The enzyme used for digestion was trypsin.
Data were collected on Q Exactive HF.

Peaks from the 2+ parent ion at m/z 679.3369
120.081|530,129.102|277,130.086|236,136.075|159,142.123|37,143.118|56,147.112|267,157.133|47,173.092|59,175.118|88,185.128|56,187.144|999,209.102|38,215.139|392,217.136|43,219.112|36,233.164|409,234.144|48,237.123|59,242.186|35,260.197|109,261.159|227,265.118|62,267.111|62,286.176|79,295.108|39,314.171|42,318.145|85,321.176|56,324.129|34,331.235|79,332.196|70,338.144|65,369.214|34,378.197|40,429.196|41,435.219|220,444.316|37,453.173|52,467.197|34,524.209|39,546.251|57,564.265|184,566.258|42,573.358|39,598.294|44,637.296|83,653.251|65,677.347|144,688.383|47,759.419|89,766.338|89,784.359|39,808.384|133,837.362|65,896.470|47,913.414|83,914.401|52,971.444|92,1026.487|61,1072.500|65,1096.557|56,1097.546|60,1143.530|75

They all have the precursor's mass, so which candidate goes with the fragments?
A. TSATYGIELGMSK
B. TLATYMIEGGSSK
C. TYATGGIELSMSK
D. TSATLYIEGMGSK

B.

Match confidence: 0.99
What each peak is:
| m/z | ion |
|---|---|
| 129.10 | y1-H2O |
| 130.09 | y1-NH3 |
| 136.08 | imm(Y) |
| 147.11 | y1 |
| 157.13 | internal LA-CO |
| 173.09 | internal AT |
| 185.13 | internal LA |
| 187.14 | a2 |
| 215.14 | b2 |
| 234.14 | y2 |
| 237.12 | internal TY-CO |
| 265.12 | internal TY |
| 286.18 | b3 |
| 295.11 | internal YM |
| 321.18 | y3 |
| 369.21 | b4-H2O |
| 378.20 | y4 |
| 435.22 | y5 |
| 467.20 | internal ATYM |
| 546.25 | y6-H2O |
| 564.27 | y6 |
| 677.35 | y7 |
| 808.38 | y8 |
| 971.44 | y9 |
| 1072.50 | y10 |
| 1143.53 | y11 |